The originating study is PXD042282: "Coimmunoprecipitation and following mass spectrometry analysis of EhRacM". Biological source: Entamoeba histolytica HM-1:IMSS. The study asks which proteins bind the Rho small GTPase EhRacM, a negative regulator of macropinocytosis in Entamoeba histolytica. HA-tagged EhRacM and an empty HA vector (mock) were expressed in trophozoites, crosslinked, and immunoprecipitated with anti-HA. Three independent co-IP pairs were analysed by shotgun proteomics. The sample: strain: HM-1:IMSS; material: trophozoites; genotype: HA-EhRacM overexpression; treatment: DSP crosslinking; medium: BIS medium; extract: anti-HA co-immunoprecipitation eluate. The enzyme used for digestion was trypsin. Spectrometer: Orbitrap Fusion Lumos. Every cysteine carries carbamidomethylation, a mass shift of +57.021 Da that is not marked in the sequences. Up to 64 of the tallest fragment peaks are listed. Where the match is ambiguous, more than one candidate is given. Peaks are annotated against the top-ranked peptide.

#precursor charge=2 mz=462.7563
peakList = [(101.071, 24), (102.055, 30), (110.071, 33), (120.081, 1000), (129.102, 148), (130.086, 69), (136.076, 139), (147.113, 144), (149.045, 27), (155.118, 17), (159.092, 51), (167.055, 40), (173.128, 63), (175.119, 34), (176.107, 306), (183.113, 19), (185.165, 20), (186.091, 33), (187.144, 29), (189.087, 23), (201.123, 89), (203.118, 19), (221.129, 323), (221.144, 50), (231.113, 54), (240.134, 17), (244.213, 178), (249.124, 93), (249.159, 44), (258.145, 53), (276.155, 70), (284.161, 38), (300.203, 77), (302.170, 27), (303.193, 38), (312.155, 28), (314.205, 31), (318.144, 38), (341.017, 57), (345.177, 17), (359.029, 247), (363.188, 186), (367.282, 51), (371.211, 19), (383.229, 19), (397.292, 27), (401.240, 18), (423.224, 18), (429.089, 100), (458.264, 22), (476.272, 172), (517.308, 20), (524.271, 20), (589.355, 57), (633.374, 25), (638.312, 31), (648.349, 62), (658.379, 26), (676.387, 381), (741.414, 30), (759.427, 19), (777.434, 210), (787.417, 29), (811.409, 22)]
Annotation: y1+ +K = 147.113; y2+ +E = 276.155; y3+ +S = 363.188; y4+ +L = 476.272; y5+ +I = 589.355; y6+ +S = 676.387; y7+ +T = 777.434; b2+ +FT = 249.124; y1-H2O+ = 129.102; y1-NH3+ = 130.086; y2-H2O+ = 258.145; y3-H2O+ = 345.177; y4-H2O+ = 458.264; y6-H2O+ = 658.379; y7-H2O+ = 759.427; b2-H2O+ = 231.113; b3-H2O+ = 318.144; a2+ = 221.129; int(SI-CO) = 173.128; int(SI-H2O) = 183.113; int(TS) = 189.087; int(SI) = 201.123; int(TSI-H2O) = 284.161; int(TSI) = 302.170; int(SIL) = 314.205; int(SILS) = 401.240; imm. E = 102.055; imm. F = 120.081
Suggested sequence: FTSILSEK
Chance of being right: 99%
PTMs: none | Formula: C42H69N9O14 | Intensity explained: 63% | Protein's organism: Entamoeba histolytica